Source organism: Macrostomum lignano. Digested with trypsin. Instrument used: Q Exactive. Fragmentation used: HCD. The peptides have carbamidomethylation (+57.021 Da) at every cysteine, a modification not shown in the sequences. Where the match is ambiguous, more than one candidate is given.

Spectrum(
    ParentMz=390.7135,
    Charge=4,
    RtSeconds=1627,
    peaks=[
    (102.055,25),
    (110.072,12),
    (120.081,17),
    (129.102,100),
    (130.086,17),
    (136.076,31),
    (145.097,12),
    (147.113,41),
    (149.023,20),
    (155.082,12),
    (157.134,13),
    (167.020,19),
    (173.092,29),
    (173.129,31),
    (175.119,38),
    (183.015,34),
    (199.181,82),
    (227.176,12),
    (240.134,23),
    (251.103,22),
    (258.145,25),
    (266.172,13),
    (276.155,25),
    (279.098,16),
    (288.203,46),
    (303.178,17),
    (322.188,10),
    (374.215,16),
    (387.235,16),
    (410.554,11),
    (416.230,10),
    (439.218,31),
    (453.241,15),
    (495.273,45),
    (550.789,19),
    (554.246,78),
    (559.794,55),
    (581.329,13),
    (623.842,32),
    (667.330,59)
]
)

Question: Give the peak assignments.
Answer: [(175.119, "y1 +R"), (266.172, "y4++ +SLR"), (387.235, "y6++ +LE"), (495.273, "y8++ +SE"), (559.794, "y9++ +E"), (623.842, "y10++ +K"), (416.230, "y10+++"), (550.789, "y9-H2O++"), (157.134, "a2"), (102.055, "imm E")]

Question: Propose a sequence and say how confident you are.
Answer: LAEKESELESLRR (fairly high, 90%)

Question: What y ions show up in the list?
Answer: y1, y4, y6, y8, y9 and y10.

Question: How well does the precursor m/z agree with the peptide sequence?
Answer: The expected m/z is 390.7151, making the error -4.2 ppm.

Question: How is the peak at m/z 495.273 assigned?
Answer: The peak at m/z 495.273 is the ion y8++, which here means the last 8 residues (SELESLRR), charge 2+.

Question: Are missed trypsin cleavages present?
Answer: Yes, 2: after K4 and R12.